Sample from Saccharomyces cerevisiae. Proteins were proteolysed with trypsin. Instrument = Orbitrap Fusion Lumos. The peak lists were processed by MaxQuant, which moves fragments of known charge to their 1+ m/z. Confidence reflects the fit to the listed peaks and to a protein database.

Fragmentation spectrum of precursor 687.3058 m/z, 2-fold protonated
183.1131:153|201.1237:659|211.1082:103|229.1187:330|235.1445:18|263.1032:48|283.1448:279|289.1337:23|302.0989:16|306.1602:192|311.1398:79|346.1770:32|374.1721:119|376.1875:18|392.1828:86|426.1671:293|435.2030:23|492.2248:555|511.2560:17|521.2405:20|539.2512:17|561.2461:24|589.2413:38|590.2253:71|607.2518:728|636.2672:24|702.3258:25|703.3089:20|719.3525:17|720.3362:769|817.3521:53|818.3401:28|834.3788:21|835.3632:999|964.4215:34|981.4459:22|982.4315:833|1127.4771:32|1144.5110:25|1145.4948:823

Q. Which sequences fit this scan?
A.
* EVYFDLN(deam)GEMR (prob. 99%)

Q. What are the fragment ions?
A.
m/z 835.3632: y7
m/z 982.4315: y8
m/z 1145.4948: y9
m/z 720.3362: y6
m/z 607.2518: y5
m/z 201.1237: a2
m/z 492.2248: y4
m/z 229.1187: b2
m/z 426.1671: int YFD
m/z 283.1448: int YF-CO
m/z 306.1602: y2
m/z 374.1721: b3-H2O
m/z 211.1082: b2-H2O
m/z 392.1828: b3
m/z 311.1398: int YF
m/z 590.2253: y5-NH3
m/z 817.3521: y7-H2O
m/z 263.1032: int FD
m/z 589.2413: y5-H2O
m/z 964.4215: y8-H2O
m/z 1127.4771: y9-H2O
m/z 818.3401: y7-NH3
m/z 702.3258: y6-H2O
m/z 636.2672: b5-H2O
m/z 435.2030: y3
m/z 289.1337: y2-NH3
m/z 521.2405: b4-H2O
m/z 703.3089: y6-NH3
m/z 376.1875: int FDL
m/z 511.2560: a4
m/z 539.2512: b4
m/z 302.0989: int N(deam)GE

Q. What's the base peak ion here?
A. The ion at m/z 835.3632 is y7, corresponding to the last 7 residues (DLNGEMR), charge 1+.